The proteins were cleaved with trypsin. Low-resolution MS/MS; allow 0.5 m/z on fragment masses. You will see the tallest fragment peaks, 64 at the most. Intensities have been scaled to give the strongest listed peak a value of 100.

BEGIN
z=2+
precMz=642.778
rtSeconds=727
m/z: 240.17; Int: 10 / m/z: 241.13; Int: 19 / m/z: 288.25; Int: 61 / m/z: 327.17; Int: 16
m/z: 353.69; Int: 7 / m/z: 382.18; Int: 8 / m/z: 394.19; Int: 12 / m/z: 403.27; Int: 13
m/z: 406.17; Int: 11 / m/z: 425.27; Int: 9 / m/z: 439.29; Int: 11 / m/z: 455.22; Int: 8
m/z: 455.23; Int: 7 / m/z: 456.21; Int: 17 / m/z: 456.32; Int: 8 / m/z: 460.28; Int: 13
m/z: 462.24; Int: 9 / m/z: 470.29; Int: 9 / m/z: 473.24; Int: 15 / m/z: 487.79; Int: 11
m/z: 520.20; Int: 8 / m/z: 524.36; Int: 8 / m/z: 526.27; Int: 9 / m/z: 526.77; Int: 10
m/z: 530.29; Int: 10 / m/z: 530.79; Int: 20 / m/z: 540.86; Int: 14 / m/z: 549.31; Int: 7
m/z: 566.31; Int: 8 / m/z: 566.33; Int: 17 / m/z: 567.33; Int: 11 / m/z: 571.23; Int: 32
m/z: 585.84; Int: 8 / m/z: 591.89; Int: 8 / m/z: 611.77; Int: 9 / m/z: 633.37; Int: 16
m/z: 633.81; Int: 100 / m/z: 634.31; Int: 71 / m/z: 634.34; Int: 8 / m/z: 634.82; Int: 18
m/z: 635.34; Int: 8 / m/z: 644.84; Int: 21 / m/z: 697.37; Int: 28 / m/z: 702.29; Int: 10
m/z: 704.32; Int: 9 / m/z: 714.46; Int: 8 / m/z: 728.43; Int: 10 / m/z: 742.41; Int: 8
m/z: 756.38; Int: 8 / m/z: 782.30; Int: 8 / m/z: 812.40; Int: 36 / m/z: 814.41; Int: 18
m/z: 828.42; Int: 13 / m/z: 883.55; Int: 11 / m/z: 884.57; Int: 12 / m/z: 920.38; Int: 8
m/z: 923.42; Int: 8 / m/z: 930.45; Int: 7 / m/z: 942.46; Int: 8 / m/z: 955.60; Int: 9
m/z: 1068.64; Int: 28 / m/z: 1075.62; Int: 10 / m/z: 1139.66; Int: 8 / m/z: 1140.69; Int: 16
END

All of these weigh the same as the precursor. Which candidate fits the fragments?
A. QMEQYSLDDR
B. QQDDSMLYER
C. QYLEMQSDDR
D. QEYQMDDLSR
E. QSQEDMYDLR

Select E (QSQEDMYDLR). b and y ions with a match: 0 for A, 0 for B, 0 for C, 1 for D and 6 for E.

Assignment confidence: secure, 99%
Identified fragments: y2 at 288.25, y3 at 403.27, y4 at 566.33, y5 at 697.37, y6 at 812.40, b4 at 473.24, y4-NH3 at 549.31, y7-H2O at 923.42, b3-NH3 at 327.17, b4-H2O at 455.22, b4-NH3 at 456.21, b5-NH3 at 571.23, b6-NH3 at 702.29, parent-H2O^2+ at 633.81